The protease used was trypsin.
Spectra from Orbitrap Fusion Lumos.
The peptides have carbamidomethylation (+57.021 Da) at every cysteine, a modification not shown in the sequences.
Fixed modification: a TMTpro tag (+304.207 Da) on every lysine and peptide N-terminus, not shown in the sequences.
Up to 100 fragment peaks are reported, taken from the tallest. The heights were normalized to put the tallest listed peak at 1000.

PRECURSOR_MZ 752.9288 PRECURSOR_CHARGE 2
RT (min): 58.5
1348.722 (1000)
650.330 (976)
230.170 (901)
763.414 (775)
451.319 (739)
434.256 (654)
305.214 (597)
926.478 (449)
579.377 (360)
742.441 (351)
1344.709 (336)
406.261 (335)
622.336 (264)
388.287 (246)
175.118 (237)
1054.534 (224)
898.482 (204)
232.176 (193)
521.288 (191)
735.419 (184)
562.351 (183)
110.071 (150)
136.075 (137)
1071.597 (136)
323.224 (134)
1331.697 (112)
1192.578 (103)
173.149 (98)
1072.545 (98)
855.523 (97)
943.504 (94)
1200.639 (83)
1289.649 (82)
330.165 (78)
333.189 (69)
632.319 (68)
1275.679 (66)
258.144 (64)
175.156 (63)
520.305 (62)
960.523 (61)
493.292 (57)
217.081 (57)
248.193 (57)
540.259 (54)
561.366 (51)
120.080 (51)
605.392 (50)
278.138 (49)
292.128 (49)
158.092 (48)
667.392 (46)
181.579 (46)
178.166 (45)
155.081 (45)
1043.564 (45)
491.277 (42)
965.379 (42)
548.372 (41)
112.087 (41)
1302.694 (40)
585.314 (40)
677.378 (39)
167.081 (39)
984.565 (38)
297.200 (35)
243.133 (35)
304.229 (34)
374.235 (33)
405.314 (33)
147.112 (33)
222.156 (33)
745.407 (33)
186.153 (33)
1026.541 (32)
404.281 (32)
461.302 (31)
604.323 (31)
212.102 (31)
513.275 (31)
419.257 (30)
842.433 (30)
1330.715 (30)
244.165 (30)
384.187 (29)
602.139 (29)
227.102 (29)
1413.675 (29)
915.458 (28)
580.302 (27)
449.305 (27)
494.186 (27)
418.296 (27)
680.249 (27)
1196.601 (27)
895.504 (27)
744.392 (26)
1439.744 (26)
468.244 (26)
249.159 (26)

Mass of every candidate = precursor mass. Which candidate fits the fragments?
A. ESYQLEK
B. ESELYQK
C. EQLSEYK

Choice B (ESELYQK). The counts of b and y ions that match are 6 for A, 12 for B and 4 for C.

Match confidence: 99%
Ion assignments: immonium Y 136.075 | int SE 217.081 | int EL 243.133 | int YQ 292.128 | cleaved tag 305.214 | int SEL 330.165 | a1 406.261 | b1 434.256 | y1 451.319 | a2 493.292 | b2 521.288 | y2-H2O 561.366 | y2-NH3 562.351 | y2 579.377 | a3 622.336 | b3-H2O 632.319 | b3 650.330 | a4 735.419 | y3 742.441 | b4-H2O 745.407 | b4 763.414 | y4 855.523 | a5 898.482 | b5 926.478 | y5 984.565 | a6 1026.541 | b6 1054.534 | y6 1071.597